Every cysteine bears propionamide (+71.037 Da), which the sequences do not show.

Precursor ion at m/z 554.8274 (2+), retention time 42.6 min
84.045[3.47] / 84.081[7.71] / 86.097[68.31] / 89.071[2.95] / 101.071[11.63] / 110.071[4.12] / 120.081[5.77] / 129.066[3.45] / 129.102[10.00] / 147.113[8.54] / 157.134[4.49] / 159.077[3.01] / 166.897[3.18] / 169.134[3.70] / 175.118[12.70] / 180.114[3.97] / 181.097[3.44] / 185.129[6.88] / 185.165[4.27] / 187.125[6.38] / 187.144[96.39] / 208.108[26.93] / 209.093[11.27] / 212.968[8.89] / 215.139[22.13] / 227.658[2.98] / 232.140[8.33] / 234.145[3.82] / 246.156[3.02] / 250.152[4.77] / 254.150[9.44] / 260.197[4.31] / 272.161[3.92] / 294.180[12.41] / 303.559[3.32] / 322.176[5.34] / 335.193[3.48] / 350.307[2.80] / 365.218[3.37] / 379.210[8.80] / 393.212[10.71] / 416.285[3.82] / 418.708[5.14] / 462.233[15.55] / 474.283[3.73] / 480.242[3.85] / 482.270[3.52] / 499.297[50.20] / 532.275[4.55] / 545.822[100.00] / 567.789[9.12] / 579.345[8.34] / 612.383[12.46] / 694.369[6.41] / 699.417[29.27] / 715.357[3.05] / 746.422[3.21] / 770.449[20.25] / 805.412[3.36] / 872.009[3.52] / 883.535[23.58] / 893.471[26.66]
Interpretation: QPIASLPGVAR
Confidence in the match: confident, 99%
Chemical formula: C49H85N15O14 | Calculated monoisotopic mass: 1107.6400 Da | Source protein: Delta-aminolevulinic acid dehydratase (ALAD, Q58DK5) | Observed mass: 1107.640 Da | Order taken from the database: Q1-P2, P7-V9
Assigned peaks:
84.045: imm. Q-NH3
86.097: imm. L/I
101.071: a1
157.134: internal IA-CO
159.077: internal AS
175.118: y1
185.129: internal IA
208.108: b2-H2O
209.093: b2-NH3
246.156: y2
250.152: y5++
254.150: internal PGV
272.161: internal IAS
322.176: b3-NH3
393.212: b4-NH3
480.242: b5-NH3
482.270: y5-NH3
499.297: y5
545.822: p-H2O++
579.345: internal PIASLP
612.383: y6
699.417: y7
746.422: b8-H2O
770.449: y8
883.535: y9

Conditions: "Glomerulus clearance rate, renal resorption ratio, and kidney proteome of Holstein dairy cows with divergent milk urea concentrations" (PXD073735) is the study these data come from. Species of origin: Bos taurus. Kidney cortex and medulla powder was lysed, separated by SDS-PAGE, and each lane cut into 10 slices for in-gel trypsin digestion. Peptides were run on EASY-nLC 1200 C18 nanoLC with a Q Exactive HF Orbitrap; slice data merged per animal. Sample conditions: strain: German Holstein; material: kidney cortex and medulla; medium: total mixed ration, 15% crude protein. Digestion protease: trypsin. The instrument was Q Exactive HF.